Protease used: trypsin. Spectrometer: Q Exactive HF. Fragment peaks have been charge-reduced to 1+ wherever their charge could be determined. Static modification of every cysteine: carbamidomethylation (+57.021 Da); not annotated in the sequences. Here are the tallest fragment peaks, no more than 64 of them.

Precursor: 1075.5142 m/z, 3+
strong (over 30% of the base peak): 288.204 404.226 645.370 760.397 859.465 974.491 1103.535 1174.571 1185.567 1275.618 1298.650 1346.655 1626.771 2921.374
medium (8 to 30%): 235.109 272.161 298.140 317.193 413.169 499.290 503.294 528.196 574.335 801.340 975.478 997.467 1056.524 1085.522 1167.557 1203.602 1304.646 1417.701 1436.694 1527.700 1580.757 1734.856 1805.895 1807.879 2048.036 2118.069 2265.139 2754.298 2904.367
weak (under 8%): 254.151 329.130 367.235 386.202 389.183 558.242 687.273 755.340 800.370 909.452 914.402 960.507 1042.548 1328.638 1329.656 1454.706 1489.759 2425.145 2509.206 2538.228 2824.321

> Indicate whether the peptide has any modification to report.
No, none to report.

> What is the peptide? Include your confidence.
1. LASINPTTEEEICSVYAATAEDVDAAVSAAR (0.99)

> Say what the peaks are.
317.193 [y3], 404.226 [y4], 503.294 [y5], 574.335 [y6], 645.370 [y7], 760.397 [y8], 859.465 [y9], 974.491 [y10], 1103.535 [y11], 1174.571 [y12], 1275.618 [y13], 1346.655 [y14], 1417.701 [y15], 1580.757 [y16], 272.161 [b3], 499.290 [b5], 1056.524 [b10], 1185.567 [b11], 1298.650 [b12], 1085.522 [y11-18], 1328.638 [y14-18], 254.151 [b3-18], 367.235 [b4-18], 1167.557 [b11-18], 1527.700 [b14-18], 1626.771 [b15-18], 235.109 [int YA], 386.202 [int ASIN], 558.242 [int PTTEE]

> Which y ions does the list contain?
y3, y4, y5, y6, y7, y8, y9, y10, y11, y12, y13, y14, y15 and y16.

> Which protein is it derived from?
aldehyde dehydrogenase (NAD(+)) (SMACR_06449, A0A8S8ZH80), residues 84 to 114.

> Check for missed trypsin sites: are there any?
Count: 0.

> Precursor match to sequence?
Calculation gives m/z 1075.5136, hence an error of +0.5 ppm.